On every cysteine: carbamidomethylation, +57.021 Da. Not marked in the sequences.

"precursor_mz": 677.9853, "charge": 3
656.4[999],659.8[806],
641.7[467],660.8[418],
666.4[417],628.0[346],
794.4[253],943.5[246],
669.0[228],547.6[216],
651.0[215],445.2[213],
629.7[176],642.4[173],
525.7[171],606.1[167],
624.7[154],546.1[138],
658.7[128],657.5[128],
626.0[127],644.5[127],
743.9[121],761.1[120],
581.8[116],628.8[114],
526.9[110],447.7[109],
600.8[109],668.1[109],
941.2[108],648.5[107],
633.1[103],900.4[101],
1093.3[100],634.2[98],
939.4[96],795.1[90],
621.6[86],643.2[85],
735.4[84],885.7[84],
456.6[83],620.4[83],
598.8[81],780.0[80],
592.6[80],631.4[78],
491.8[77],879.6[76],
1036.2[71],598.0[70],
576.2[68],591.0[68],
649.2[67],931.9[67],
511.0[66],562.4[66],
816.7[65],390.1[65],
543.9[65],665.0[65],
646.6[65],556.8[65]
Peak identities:
y4: 445.2
y5: 546.1
b5: 606.1
b13(2+): 743.9
y7: 761.1
b14(2+): 794.4
b8: 939.4
b17(2+) or y17-H2O(2+): 943.5
y9: 1036.2
y10: 1093.3
First choice: KYSNIYGIGDCTNTPNSK, good
Theoretical neutral mass: 2030.9368 Da
Precursor mass error: -1.3 ppm
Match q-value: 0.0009
Protein match: Sulfide:quinone oxidoreductase, mitochondrial (PIBRA_LOCUS179, A0A9P0SDK7)
Residues: 318-335
Observed mass: 2030.934 Da

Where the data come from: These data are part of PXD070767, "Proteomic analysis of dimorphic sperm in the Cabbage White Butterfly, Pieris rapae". In terms of species, the sample is from Pieris rapae rapae. Conditions of this sample: health: wild-caught adult male. Proteins were digested with trypsin. Spectra from Orbitrap Fusion Lumos, fragmentation method CID. Fragment masses are of low resolution, good to about 0.5 m/z.